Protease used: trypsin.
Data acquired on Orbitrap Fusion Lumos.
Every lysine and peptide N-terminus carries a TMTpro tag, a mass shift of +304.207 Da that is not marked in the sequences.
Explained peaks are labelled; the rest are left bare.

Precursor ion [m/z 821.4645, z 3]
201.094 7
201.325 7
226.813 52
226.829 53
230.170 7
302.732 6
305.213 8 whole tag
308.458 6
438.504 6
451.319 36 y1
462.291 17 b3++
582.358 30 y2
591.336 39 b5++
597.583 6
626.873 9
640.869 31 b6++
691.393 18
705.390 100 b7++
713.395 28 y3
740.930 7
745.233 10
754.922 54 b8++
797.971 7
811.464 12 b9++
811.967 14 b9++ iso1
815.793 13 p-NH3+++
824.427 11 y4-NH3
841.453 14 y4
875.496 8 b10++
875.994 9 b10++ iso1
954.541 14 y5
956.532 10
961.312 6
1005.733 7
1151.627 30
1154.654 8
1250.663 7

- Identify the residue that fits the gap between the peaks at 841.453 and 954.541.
  Here the gap is 113.088, a match for leucine or isoleucine (L/I) with its residue mass of 113.084.

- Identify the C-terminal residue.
  Lysine, i.e. K.

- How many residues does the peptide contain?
  Length: 13 residues.

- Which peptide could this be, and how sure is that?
  KADEEVEVLQMMK - 99%

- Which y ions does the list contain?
  y1, y2, y3, y4 and y5.

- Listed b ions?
  b3, b5, b6, b7, b8, b9 and b10.

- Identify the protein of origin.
  Isoleucine--tRNA ligase (ileS, Q6MKX0), residues 277 to 289.